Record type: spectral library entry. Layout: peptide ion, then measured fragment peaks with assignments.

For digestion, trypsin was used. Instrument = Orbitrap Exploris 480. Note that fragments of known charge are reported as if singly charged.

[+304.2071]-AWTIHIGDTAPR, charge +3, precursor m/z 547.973
110.071,1000 = Imm-H
111.801,17
113.090,15
115.337,15
120.080,15
120.560,15
139.362,15
149.610,16
159.091,25 = Imm-W
162.628,16
170.453,14
175.119,74 = y1
176.727,16
189.638,15
210.025,28
213.211,17
223.155,95 = int. IH-CO
227.080,180
230.169,52
243.250,15
248.193,16
251.149,49 = int. IH
255.144,176 = y2-NH3
262.150,17
272.171,39 = y2
305.213,58 = whole tag
323.224,34
350.392,17
376.251,120 = b1
390.302,40
418.297,47
419.302,78
433.726,36 = y8++
444.255,352 = y4
451.319,21
457.264,82 = b5++
505.329,22
520.348,42
534.319,20
559.283,23 = y5
562.329,107 = b2
616.303,405 = y6
645.367,134 = b3-H2O
652.398,18
653.398,25
663.376,339 = b3
663.418,13
729.388,363 = y7
748.466,58 = a4
758.448,31 = b4-H2O
776.460,269 = b4
784.442,29
866.446,173 = y8
938.556,23
940.563,18
980.533,31
1135.724,19
1266.660,39 = y11
Probability: 0.99

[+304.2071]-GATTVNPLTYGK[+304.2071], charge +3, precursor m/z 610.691
110.071,165
120.080,147
121.719,59
136.075,204 = Imm-Y
143.935,58
171.718,57
174.758,58
178.053,164
183.149,341 = int. PL-CO
184.610,62
210.025,318
211.144,211 = int. PL
214.118,153 = int. VN
214.643,62
227.075,340
227.086,126
230.169,217
264.862,60
294.181,245
305.214,106 = whole tag
309.182,121
323.224,139
328.716,58
358.716,188
362.236,73 = b1
388.287,84
433.271,69 = b2
451.319,317 = y1
457.211,87
473.270,81
482.791,175 = y6-H2O++
508.340,1000 = y2
512.220,70
516.307,75 = b3-H2O
534.319,281 = b3
591.342,84
602.677,65
617.356,258 = b4-H2O
635.367,786 = b4
662.410,67
671.404,602 = y3
716.424,235 = b5-H2O
734.436,545 = b5
772.451,651 = y4
848.478,916 = b6
935.711,60
1351.766,76
1530.827,66
1660.140,75
Probability: 0.99

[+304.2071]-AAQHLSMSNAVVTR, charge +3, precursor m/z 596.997
110.071,1000 = Imm-H
112.087,14 = Imm-R-NH3
158.092,18 = y1-NH3
162.036,16
175.119,59 = y1
194.211,15
210.025,20
223.155,26 = int. HL-CO
227.074,34
227.084,115
230.170,80
250.150,24
251.149,27 = int. HL
301.339,18
305.214,51 = whole tag
307.780,15
323.224,42
327.166,17
336.174,36
342.708,28
348.193,26 = b4-NH3++
375.234,26 = y3
376.250,58 = b1
379.574,14
388.286,17
397.337,16
434.234,17
434.260,16
447.288,183 = b2
447.758,33 = b6-H2O++
448.260,54
450.729,16
451.318,30
456.762,28 = b6++
464.314,67
482.824,187
495.328,29
500.320,17
518.361,159
532.358,153
547.351,49 = a3
550.718,17
575.345,782 = b3
607.683,18
652.393,17
660.383,28
670.369,16
671.342,23
712.398,15
712.404,277 = b4
746.414,145 = y7
747.776,15
754.461,16
760.003,15
777.085,17
780.981,15
815.998,39
877.455,107 = y8
908.586,29
938.574,19
964.484,212 = y9
965.489,390
1039.644,47
1060.562,20
1078.571,231
1088.679,86
1193.732,540
1408.377,17
1479.873,30
1481.868,27
1580.077,18
1634.992,154
1648.800,17
Probability: 0.99

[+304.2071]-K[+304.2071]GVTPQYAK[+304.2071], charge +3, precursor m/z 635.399
115.086,16
136.075,15 = Imm-Y
174.152,11
178.166,10
198.123,12
226.118,68
227.083,26
230.170,172
232.176,29
293.191,12
295.194,17
296.197,36
305.214,55 = whole tag
367.234,18
388.287,42
389.180,23 = int. PQY
398.236,11
451.319,202 = y1
488.825,10 = b4-H2O++
489.325,14
522.355,179 = y2
530.296,13
578.378,13
580.386,15
581.390,73
606.323,12
638.410,19
681.366,11
685.418,192 = y3
708.479,15
710.487,32
734.469,25
737.514,67 = b1
738.491,34
739.482,25
751.393,15
753.401,11
754.404,26
755.407,57
794.536,104 = b2
796.451,32 = y4-NH3
810.533,31
813.477,40 = y4
819.511,18
821.516,30
834.513,16
835.517,39
837.521,26
838.524,151
856.454,14
865.609,194 = a3
892.525,11
893.604,233 = b3
910.529,383 = y5
950.623,53
950.633,10
966.656,64 = a4
976.640,11 = b4-H2O
994.651,341 = b4
1011.575,106 = y6
1063.638,53
1108.728,15
1110.646,14 = y7
1167.666,67 = y8
1191.767,58 = a6
1198.704,16
1205.790,21
1219.761,170 = b6
1223.693,21
1226.698,14
1228.704,11
1298.739,37
1354.830,38 = a7
1382.825,73 = b7
1441.837,13
1444.844,27
1453.859,23 = b8
1518.887,67
1567.885,11
1572.897,19
1576.914,65
1585.904,167
1593.929,600
1599.968,37
1620.921,21
1704.022,15
1727.012,17
1731.030,98
1748.047,1000
1776.044,16
Probability: 0.99

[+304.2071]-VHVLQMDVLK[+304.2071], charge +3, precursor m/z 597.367
110.071,178 = Imm-H
110.242,13
120.080,31
137.182,13
145.234,13
166.955,12
185.165,26
227.077,138
230.170,69
235.143,19
242.149,52 = int. LQ
251.175,15
254.931,13
257.176,36
270.528,12
270.673,15
305.213,80 = whole tag
357.122,16
376.287,24 = a1
384.635,12
385.764,32
404.282,322 = b1
408.276,21
427.282,25
429.178,13
444.266,21
448.137,15
451.319,362 = y1
486.811,30
500.808,72
513.346,72 = a2
541.341,1000 = b2
552.849,18
557.349,27
564.402,267 = y2
573.328,21
612.414,38 = a3
614.371,51
640.409,512 = b3
663.470,76 = y3
678.446,49
707.397,21
753.492,225 = b4
778.496,131 = y4
815.999,19
881.551,173 = b5
887.524,16
909.537,80 = y5
972.613,38
1020.571,36 = y6-NH3
1037.596,14 = y6
1127.616,190 = b7
1139.600,15
1227.730,15
1346.707,15
1388.348,13
1476.874,30
1506.879,17
1635.006,193
1791.130,185
Probability: 0.99